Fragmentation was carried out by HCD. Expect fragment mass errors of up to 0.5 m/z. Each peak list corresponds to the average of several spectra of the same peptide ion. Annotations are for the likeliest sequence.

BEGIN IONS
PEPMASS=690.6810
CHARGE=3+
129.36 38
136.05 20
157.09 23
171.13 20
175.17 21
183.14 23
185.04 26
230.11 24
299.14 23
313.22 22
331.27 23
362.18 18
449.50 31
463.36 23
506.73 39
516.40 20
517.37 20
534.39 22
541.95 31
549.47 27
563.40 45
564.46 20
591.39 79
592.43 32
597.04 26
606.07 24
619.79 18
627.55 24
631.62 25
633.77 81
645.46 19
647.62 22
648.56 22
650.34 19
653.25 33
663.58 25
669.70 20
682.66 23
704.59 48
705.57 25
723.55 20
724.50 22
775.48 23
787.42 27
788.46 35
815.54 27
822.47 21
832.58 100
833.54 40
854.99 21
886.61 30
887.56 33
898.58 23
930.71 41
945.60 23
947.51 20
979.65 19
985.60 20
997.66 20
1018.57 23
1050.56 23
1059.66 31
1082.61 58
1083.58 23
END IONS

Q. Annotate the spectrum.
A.
| m/z | ion |
|---|---|
| 362.18 | y3+ +SQK |
| 463.36 | y4+ +T |
| 534.39 | y5+ +A |
| 591.39 | y6+ +G |
| 704.59 | y7+ +L |
| 775.48 | y8+ +A |
| 832.58 | y9+ +G |
| 945.60 | y10+ +I |
| 1059.66 | y11+ +N |
| 663.58 | y13++ +HE |
| 930.71 | y18++ |
| 653.25 | y19+++ +P |
| 506.73 | b9++ |
| 563.40 | b10++ +N |
| 619.79 | b11++ +I |
| 648.56 | b12++ +G |
| 854.99 | b17++ |
| 898.58 | b18++ +S |
| 516.40 | y5-H2O+ |
| 815.54 | y9-NH3+ |
| 183.14 | a2+ |
| 592.43 | y6+ M+1 |
| 705.57 | y7+ M+1 |
| 833.54 | y9+ M+1 |

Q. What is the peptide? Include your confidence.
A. LPSNSVM[+15.9949]HENIGALGATSQK
ID confidence: near certain

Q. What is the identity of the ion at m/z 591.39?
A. You are looking at y6+ at m/z 591.39, which corresponds to the last 6 residues (GATSQK), charge 1+.

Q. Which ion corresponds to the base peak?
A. m/z 832.58: y9+, the last 9 residues (GALGATSQK), charge 1+.

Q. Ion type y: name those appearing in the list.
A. y3, y4, y5, y6, y7, y8, y9, y10, y11, y13, y18 and y19.